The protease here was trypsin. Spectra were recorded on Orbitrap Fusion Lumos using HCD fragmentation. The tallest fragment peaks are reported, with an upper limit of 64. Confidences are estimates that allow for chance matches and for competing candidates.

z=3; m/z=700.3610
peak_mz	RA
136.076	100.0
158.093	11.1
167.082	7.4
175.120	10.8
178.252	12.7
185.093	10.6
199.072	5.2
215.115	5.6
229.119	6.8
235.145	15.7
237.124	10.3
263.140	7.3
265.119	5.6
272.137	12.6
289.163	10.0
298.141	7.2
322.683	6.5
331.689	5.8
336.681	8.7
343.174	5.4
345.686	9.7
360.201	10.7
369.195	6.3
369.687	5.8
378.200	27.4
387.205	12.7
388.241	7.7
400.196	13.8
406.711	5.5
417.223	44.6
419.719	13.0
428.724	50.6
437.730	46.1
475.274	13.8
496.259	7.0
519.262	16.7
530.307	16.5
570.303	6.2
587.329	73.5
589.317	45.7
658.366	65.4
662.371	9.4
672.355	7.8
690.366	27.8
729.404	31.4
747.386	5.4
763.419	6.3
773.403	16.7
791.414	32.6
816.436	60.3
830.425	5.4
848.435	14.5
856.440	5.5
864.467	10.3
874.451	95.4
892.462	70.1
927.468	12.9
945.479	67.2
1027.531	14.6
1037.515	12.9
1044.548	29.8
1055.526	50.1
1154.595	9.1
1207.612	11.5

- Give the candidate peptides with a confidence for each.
  (+229.16)-GTSNTTTYVESAAGIGAGGR (99%)

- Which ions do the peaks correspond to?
  175.120: y1, 289.163: y3, 360.201: y4, 417.223: y5, 530.307: y6, 587.329: y7, 658.366: y8, 729.404: y9, 816.436: y10, 945.479: y11, 1044.548: y12, 1207.612: y13, 388.241: b2, 475.274: b3, 589.317: b4, 690.366: b5, 791.414: b6, 892.462: b7, 1055.526: b8, 1154.595: b9, 158.093: y1-NH3, 215.115: y2-NH3, 272.137: y3-NH3, 343.174: y4-NH3, 400.196: y5-NH3, 570.303: y7-NH3, 927.468: y11-H2O, 1027.531: y12-NH3, 672.355: b5-H2O, 773.403: b6-H2O, 874.451: b7-H2O, 1037.515: b8-H2O, 662.371: a5, 763.419: a6, 864.467: a7, 229.119: VE internal, 235.145: YV-CO internal, 237.124: TY-CO internal, 263.140: YV internal, 265.119: TY internal, 136.076: Imm-Y

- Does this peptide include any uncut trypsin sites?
  Missed cleavages: none.

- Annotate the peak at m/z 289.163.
  Assignment for m/z 289.163: y3, i.e. the last 3 residues (GGR), charge 1+.

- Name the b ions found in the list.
  b2, b3, b4, b5, b6, b7, b8 and b9.

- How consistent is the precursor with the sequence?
  The error is +5.6 ppm relative to the theoretical m/z of 700.3571.